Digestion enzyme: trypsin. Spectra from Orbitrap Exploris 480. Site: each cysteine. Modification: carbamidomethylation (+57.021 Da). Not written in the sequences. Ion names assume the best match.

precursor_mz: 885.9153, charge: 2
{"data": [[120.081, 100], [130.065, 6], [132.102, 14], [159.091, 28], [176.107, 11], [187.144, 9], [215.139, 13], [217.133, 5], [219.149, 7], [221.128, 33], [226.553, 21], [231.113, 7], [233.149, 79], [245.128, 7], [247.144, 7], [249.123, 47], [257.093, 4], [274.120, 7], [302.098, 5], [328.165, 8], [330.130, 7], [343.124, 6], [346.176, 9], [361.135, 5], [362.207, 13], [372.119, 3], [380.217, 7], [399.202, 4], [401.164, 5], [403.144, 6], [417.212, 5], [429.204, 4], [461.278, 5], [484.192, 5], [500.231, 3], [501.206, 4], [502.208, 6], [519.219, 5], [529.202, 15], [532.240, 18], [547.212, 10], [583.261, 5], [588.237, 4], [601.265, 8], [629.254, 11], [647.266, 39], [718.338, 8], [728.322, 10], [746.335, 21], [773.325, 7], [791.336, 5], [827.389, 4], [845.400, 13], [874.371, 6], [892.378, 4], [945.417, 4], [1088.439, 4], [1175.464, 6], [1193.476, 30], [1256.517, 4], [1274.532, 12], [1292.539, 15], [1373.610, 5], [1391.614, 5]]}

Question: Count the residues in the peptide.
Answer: 16 residues.

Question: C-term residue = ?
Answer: L/I (leucine or isoleucine).

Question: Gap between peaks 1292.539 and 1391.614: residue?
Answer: Here the gap is 99.075, a match for valine (V) with its residue mass of 99.068.

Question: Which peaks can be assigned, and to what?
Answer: 120.081: imm(F); 132.102: y1; 159.091: imm(W); 215.139: y2-H2O; 217.133: int PF-CO; 219.149: int VF-CO; 221.128: int FT-CO; 231.113: int FT-H2O; 233.149: y2; 245.128: int PF; 247.144: int VF; 249.123: int FT; 274.120: b2; 302.098: int ADD; 328.165: int TPF-H2O; 330.130: int DDV; 346.176: int TPF; 361.135: int SDGT; 362.207: y3-H2O; 380.217: y3; 401.164: int ADDV; 403.144: int TADD; 417.212: int PFTA; 461.278: y4-H2O; 519.219: a5; 529.202: b5-H2O; 532.240: int PFTAD; 547.212: b5; 647.266: int PFTADD; 773.325: b7-H2O; 791.336: b7; 874.371: b8-H2O; 892.378: b8; 945.417: b9-H2O; 1175.464: b11-H2O; 1193.476: b11; 1274.532: b12-H2O; 1292.539: b12; 1373.610: b13-H2O; 1391.614: b13

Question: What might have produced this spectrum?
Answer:
#1 WSDGTPFTADDVVFTL - 0.99

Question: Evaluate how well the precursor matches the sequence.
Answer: Theory gives m/z 885.9147; the error is then +0.7 ppm.